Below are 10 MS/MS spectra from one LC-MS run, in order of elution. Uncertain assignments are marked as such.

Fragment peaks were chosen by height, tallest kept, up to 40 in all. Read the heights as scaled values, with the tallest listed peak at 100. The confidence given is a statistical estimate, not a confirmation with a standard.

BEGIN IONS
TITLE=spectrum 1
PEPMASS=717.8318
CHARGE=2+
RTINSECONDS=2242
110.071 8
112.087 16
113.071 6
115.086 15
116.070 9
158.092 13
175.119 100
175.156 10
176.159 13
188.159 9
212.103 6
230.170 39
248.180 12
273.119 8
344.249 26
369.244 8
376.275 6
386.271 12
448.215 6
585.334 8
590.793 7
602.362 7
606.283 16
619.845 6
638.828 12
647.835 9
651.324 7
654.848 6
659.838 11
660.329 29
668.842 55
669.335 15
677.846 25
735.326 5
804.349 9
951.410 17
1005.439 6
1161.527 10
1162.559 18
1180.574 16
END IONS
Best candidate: (+229.16)-RFS(+79.97)EGTSADR
Confidence in the match: 99%
Calculated monoisotopic mass: 1433.6503 Da
From protein: 26S proteasome regulatory subunit 10B (PSMC6, P62333)
Residues: 242-251
Stretches of unproven order: F2-S3, G5-T6, S7-D9
Fragment annotation: 175.119 y1+, 668.842 precursor-H3PO4++, 230.170 whole tag, 1162.559 b9-H3PO4+, 951.410 y9-H3PO4+, 606.283 y6+, 112.087 imm(R-NH3), 158.092 y1-NH3+, 386.271 b1+, 804.349 y8-H3PO4+, 273.119 y2-NH3+, 602.362 b3-H3PO4+, 448.215 y4+, 735.326 y7+

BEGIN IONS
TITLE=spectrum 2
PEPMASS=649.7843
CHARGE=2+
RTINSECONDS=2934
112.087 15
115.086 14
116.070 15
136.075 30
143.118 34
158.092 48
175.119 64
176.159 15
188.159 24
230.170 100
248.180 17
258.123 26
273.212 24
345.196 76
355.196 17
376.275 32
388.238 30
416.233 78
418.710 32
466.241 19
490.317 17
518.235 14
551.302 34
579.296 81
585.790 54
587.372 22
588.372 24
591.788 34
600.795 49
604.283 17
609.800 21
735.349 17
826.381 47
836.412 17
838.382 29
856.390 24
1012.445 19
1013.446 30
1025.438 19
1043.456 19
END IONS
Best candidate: (+229.16)-DAYSS(+79.97)FGSR
Confidence in the match: 85%
Not ruled out: (+229.16)-DAYS(+79.97)SFGSR, probability 10%
These differ only in where the modification sits.
Calculated monoisotopic mass: 1297.5543 Da
Stretches of unproven order: S4-S5, F6-S8
Fragment annotation (top candidate): 230.170 whole tag, 579.296 b3+, 416.233 b2+, 345.196 b1+, 175.119 y1+, 600.795 precursor-H3PO4++, 158.092 y1-NH3+, 551.302 a3+, 136.075 imm(Y), 388.238 a2+, 856.390 y8-H3PO4+, 466.241 y4+, 735.349 b5-H3PO4+, 112.087 imm(R-NH3)

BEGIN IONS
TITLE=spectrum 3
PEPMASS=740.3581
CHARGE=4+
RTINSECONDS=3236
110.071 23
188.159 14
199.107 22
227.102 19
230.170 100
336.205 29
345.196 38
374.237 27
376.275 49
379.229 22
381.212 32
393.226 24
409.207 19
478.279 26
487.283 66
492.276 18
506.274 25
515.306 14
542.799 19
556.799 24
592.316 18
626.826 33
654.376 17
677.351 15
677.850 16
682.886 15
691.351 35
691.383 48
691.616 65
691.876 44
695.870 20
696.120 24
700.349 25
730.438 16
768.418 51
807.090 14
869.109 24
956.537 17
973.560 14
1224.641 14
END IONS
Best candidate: (+229.16)-DGLRNPETAS(+79.97)EPLS(+79.97)EPESQRK(+229.16)
Confidence in the match: 98%
Calculated monoisotopic mass: 2957.3939 Da
From protein: Mitoguardin 2 (MIGA2, Q7L4E1)
Residues: 211-231
Stretches of unproven order: G2-L3, P6-E7, S10-E15, P16-E17, S18-R20
Fragment annotation: 230.170 whole tag, 487.283 y6++, 768.418 b5-NH3+, 376.275 y1+, 691.383 y10-H3PO4++, 345.196 b1+, 691.351 b11-H3PO4++, 626.826 b10-H3PO4++, 336.205 b4++, 374.237 y4++, 478.279 y6-H2O++, 506.274 b7++, 393.226 b5++, 556.799 b8++, 199.107 PE-CO internal, 227.102 PE internal, 542.799 y7-H2O++, 592.316 b9++, 654.376 b4-NH3+, 956.537 y6-NH3+, 730.438 y4-NH3+, 515.306 b3+, 973.560 y6+

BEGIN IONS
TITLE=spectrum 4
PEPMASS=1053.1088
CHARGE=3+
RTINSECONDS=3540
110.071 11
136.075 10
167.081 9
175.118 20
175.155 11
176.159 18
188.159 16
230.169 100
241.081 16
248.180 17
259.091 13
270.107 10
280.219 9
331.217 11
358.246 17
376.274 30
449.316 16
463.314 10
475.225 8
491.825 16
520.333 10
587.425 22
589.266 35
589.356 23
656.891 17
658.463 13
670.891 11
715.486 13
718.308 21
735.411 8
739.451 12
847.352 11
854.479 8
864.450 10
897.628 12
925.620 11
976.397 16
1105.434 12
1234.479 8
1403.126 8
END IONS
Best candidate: (+229.16)-K(+229.16)AGPLGGSS(+79.97)Y(+79.97)EEEEEEEEGGGGGER
Confidence in the match: 35%
Not ruled out: (+229.16)-K(+229.16)AGPLGGS(+79.97)SY(+79.97)EEEEEEEEGGGGGER, probability 30%; (+229.16)-K(+229.16)AGPLGGS(+79.97)S(+79.97)YEEEEEEEEGGGGGER, probability 25%
These differ only in where the modification sits.
From protein: Nectin-1 (NECTIN1, Q15223)
Residues: 427-451
Fragment annotation (top candidate): 230.169 whole tag, 589.266 y7+, 587.425 b1+, 718.308 y8+, 175.118 y1+, 358.246 b3++, 491.825 b6++, 976.397 y10+, 715.486 b3+, 658.463 b2+, 1105.434 y11+, 897.628 a5+, 925.620 b5+, 847.352 y9+, 520.333 b7++, 463.314 b5++, 136.075 imm(Y), 475.225 y5+, 1234.479 y12+

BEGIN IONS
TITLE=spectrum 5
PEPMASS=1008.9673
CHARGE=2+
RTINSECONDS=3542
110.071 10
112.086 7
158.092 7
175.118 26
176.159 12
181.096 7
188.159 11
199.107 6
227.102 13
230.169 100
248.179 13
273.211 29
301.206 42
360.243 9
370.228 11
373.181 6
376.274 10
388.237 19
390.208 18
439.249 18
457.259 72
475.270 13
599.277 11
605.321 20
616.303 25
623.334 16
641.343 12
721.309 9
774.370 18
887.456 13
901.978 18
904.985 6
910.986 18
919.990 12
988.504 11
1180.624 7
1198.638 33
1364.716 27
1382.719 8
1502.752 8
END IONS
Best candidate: (+229.16)-ASS(+79.97)PS(+79.97)PLTIGTPESQR
Confidence in the match: 98%
Calculated monoisotopic mass: 2015.9169 Da
From protein: mRNA-decapping enzyme 1A (DCP1A, Q9NPI6)
Residues: 521-536
Stretches of unproven order: S3-S5, P6-L7, G10-T11, P12-E13, S14-Q15
Fragment annotation: 230.169 whole tag, 457.259 b3-H3PO4+, 301.206 b1+, 1198.638 y11+, 273.211 a1+, 1364.716 y13-H3PO4+, 175.118 y1+, 616.303 y5+, 388.237 b2+, 774.370 y7+, 390.208 y3+, 227.102 PE internal, 887.456 y8+, 599.277 y5-NH3+, 370.228 b2-H2O+, 988.504 y9+, 360.243 a2+, 721.309 b5-H3PO4+, 158.092 y1-NH3+, 1180.624 y11-H2O+, 112.086 imm(R-NH3), 181.096 TP-H2O internal, 199.107 TP internal, 373.181 y3-NH3+

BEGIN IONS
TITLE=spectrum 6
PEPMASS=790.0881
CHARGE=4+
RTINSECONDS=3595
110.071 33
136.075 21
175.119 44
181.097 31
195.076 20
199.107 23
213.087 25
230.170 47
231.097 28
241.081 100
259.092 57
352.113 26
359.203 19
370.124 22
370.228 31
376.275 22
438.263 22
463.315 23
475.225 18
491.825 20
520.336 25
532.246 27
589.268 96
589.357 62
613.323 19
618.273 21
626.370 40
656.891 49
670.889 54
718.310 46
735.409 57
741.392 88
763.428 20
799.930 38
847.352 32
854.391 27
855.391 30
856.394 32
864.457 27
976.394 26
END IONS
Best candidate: (+229.16)-K(+229.16)AGPLGGS(+79.97)S(+79.97)YEEEEEEEEGGGGGER
Confidence in the match: 35%
Not ruled out: (+229.16)-K(+229.16)AGPLGGS(+79.97)SY(+79.97)EEEEEEEEGGGGGER, probability 25%; (+229.16)-K(+229.16)AGPLGGSS(+79.97)Y(+79.97)EEEEEEEEGGGGGER, probability 25%
These differ only in where the modification sits.
From protein: Nectin-1 (NECTIN1, Q15223)
Residues: 427-451
Fragment annotation (top candidate): 589.268 y7+, 230.170 whole tag, 718.310 y8+, 175.119 y1+, 847.352 y9+, 181.097 y3++, 532.246 y6+, 976.394 y10+, 520.336 b7++, 463.315 b5++, 136.075 imm(Y), 491.825 b6++, 475.225 y5+

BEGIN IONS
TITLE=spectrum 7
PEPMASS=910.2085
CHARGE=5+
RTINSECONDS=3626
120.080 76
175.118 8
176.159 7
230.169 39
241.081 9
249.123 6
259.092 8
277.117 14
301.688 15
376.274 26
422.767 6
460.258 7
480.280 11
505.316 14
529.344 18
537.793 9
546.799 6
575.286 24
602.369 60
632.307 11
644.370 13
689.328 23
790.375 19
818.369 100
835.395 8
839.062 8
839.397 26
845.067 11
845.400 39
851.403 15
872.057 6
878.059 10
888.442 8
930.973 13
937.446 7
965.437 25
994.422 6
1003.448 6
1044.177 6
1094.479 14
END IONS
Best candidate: (+229.16)-TEDGGEFEEGAS(+79.97)ENNAK(+229.16)ESS(+79.97)PEK(+229.16)EAEEGC(+57.02)PEK(+229.16)
Confidence in the match: 45%
Not ruled out: (+229.16)-TEDGGEFEEGASENNAK(+229.16)ES(+79.97)S(+79.97)PEK(+229.16)EAEEGC(+57.02)PEK(+229.16), probability 35%; (+229.16)-TEDGGEFEEGAS(+79.97)ENNAK(+229.16)ES(+79.97)SPEK(+229.16)EAEEGC(+57.02)PEK(+229.16), probability 10%
These differ only in where the modification sits.
From protein: 17S U2 SnRNP complex component HTATSF1 (HTATSF1, O43719)
Residues: 434-465
Fragment annotation (top candidate): 818.369 b6+, 120.080 imm(F), 602.369 y3+, 230.169 whole tag, 376.274 y1+, 965.437 b7+, 575.286 b3+, 689.328 b5+, 790.375 a6+, 301.688 y3++, 1094.479 b8+, 277.117 EF internal, 505.316 y2+, 930.973 y12++, 632.307 b4+, 241.081 EE-H2O internal, 259.092 EE internal, 460.258 b2+, 937.446 a7+, 249.123 EF-CO internal

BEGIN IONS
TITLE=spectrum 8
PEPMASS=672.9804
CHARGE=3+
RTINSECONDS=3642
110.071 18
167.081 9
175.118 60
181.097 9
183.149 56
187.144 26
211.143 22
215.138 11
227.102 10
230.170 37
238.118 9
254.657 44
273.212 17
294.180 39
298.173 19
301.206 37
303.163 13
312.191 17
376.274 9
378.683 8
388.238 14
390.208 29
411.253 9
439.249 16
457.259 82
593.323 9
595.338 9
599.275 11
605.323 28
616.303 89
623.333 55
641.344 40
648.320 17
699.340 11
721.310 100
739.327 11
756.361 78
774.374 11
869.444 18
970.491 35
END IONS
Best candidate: (+229.16)-ASS(+79.97)PSPLTIGT(+79.97)PESQR
Confidence in the match: 95%
Calculated monoisotopic mass: 2015.9169 Da
From protein: mRNA-decapping enzyme 1A (DCP1A, Q9NPI6)
Residues: 521-536
Stretches of unproven order: S3-S5, P6-T11, P12-E13, S14-Q15
Fragment annotation: 721.310 b5-H2O+, 616.303 y5+, 457.259 b3-H3PO4+, 756.361 y7-H3PO4+, 175.118 y1+, 183.149 PL-CO internal, 641.344 b5-H3PO4+, 294.180 PLT-H2O internal, 230.170 whole tag, 301.206 b1+, 970.491 y9-H3PO4+, 390.208 y3+, 187.144 LT-CO internal, 211.143 PL internal, 298.173 SPL internal, 869.444 y8-H3PO4+, 312.191 PLT internal, 273.212 a1+, 388.238 b2+, 215.138 LT internal, 699.340 y6-H3PO4+, 739.327 b5+, 599.275 y5-NH3+, 227.102 PE internal, 378.683 y7-H3PO4++

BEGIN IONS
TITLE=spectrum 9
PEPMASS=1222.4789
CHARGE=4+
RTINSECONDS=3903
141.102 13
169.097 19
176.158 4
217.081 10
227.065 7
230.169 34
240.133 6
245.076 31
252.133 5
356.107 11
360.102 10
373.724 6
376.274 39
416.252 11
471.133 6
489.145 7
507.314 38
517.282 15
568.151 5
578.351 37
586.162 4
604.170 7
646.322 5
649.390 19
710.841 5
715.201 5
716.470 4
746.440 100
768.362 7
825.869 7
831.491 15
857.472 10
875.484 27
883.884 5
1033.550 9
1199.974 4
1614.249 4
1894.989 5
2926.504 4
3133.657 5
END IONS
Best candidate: (+229.16)-K(+229.16)EDSDEEEDDDS(+79.97)EEDEEDDEDEDEDEDEIEPAAMK(+229.16)
Confidence in the match: 90%
Calculated monoisotopic mass: 4885.8908 Da
From protein: Nucleolin (NCL, P19338)
Residues: 142-176
Stretches of unproven order: K1-E2, S4-D5, D11-I29
Fragment annotation: 746.440 y5+, 376.274 y1+, 507.314 y2+, 578.351 y3+, 230.169 whole tag, 245.076 ED internal, 875.484 y6+, 169.097 PA internal, 649.390 y4+, 517.282 b5++, 831.491 b3+, 141.102 PA-CO internal, 416.252 b3++, 360.102 EDD internal, 857.472 y6-H2O+, 217.081 ED-CO internal, 1033.550 b5+, 768.362 b9++, 825.869 b10++, 227.065 ED-H2O internal, 489.145 EEDD internal, 240.133 PAA internal, 373.724 y5++, 646.322 b7++, 710.841 b8++, 716.470 b2+

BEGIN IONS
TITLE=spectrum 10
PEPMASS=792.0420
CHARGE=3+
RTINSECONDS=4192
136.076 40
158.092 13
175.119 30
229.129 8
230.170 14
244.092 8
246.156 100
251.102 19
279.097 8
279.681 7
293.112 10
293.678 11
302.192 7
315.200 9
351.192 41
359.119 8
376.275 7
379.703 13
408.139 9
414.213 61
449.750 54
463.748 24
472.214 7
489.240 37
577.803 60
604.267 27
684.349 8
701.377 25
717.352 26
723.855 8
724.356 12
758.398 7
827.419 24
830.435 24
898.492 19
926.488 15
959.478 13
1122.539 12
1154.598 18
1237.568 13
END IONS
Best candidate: (+229.16)-RAEDGS(+79.97)VIDYELIDQDAR
Confidence in the match: 99%
Calculated monoisotopic mass: 2373.1052 Da
From protein: Annexin A2 (ANXA2, P07355)
Residues: 179-196
Stretches of unproven order: R1-E3, S6-I8, Q15-D16
Fragment annotation: 246.156 y2+, 414.213 b6-H3PO4++, 577.803 b9-H3PO4++, 351.192 b4++, 136.076 imm(Y), 489.240 y4+, 175.119 y1+, 604.267 y5+, 717.352 y6+, 701.377 b4+, 827.419 b6-H3PO4+, 463.748 b7-H3PO4++, 830.435 y7+, 251.102 DY-CO internal, 1154.598 b9-H3PO4+, 926.488 b7-H3PO4+, 230.170 whole tag, 379.703 b5++, 1237.568 y10+, 158.092 y1-NH3+, 959.478 y8+, 1122.539 y9+, 724.356 b11-H3PO4++ M+1, 293.678 b3++, 293.112 YE internal, 408.139 DYE internal, 684.349 b4-NH3+, 229.129 y2-NH3+, 279.097 DY internal, 359.119 DQD internal, 244.092 DQ internal, 723.855 b11-H3PO4++, 472.214 y4-NH3+, 758.398 b5+

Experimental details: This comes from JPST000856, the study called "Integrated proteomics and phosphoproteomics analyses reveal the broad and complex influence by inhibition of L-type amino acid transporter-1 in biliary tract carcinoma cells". Sample from Homo sapiens. Sample details: strain: KKU-213; material: biliary tract cancer cells; extract: IMAC phosphopeptide enrichment. Protease: trypsin. Mass spectrometer used: Q Exactive.